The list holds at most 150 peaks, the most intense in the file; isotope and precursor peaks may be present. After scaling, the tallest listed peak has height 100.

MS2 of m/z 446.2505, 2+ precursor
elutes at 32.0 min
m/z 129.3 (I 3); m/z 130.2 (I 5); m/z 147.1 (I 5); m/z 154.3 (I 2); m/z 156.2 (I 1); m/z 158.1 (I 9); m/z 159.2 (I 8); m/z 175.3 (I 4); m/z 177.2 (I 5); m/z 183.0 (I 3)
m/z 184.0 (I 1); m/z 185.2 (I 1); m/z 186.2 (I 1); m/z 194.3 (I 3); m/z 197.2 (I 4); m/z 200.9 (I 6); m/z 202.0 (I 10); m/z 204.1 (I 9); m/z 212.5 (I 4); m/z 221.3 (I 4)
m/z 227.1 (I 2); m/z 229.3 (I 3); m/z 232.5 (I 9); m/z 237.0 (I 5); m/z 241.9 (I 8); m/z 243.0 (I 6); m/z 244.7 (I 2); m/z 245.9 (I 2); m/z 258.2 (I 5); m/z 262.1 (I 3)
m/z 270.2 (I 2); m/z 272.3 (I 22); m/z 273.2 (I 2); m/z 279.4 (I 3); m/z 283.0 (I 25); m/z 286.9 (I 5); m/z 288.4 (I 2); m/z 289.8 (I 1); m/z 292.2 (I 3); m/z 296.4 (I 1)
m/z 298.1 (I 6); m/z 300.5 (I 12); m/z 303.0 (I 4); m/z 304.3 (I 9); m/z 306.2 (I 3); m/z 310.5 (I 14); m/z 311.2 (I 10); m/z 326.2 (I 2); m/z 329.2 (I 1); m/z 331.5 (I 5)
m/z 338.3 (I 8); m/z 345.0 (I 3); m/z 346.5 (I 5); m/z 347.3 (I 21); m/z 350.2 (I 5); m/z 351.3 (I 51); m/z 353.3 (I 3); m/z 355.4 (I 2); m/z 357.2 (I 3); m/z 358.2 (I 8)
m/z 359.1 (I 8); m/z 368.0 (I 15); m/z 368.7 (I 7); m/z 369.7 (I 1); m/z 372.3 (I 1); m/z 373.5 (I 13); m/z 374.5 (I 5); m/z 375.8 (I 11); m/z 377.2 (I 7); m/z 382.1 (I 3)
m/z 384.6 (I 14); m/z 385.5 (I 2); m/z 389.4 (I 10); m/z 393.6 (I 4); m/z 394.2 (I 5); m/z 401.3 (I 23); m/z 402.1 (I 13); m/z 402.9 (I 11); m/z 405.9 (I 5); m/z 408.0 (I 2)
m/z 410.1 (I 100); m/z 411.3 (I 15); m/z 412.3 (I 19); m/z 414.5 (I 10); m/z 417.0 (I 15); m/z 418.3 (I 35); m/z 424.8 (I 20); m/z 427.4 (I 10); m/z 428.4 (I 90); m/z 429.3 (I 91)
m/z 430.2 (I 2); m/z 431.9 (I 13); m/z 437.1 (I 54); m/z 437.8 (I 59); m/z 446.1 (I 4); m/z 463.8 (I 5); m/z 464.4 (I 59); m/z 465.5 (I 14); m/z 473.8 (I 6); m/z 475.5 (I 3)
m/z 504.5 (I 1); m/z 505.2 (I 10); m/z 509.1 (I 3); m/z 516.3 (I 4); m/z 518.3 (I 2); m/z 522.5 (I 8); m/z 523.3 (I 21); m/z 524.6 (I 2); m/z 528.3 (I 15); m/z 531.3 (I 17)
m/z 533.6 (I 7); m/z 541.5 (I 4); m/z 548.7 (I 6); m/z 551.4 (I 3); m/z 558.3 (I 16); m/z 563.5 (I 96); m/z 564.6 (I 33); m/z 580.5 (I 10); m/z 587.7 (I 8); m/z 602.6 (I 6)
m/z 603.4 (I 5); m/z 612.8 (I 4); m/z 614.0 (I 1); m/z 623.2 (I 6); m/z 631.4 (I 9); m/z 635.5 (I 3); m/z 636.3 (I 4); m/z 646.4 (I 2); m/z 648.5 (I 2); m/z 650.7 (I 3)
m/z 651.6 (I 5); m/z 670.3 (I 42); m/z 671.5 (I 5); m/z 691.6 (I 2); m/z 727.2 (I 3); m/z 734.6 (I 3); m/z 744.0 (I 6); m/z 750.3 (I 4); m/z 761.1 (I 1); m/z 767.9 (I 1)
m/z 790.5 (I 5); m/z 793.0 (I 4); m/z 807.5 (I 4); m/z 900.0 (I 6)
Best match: EAGAVLFGK, confident, 99%
Modified residues: none
Elemental formula: C41H66N10O12
Intensity explained: 29%
Bond coverage: 6 of 8
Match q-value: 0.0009
Precursor neutral mass: 890.486 Da
Stretches of unproven order: E1-G3
What each peak is: y1 = 147.1 | y2 = 204.1 | y3 = 351.3 | y4 = 464.4 | y5 = 563.5 | b3 = 258.2 | b5 = 428.4 | b6 = 541.5 | b4-H2O = 311.2 | b6-H2O = 523.3 | precursor-H2O(2+) = 437.1 | y4 13C = 465.5 | y5 13C = 564.6

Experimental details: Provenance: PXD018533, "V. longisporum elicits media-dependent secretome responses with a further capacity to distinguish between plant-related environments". Derived from Verticillium longisporum. Digested with trypsin. Note that the data were acquired on LTQ Orbitrap Velos with CID fragmentation. Low-resolution MS/MS; allow 0.5 m/z on fragment masses.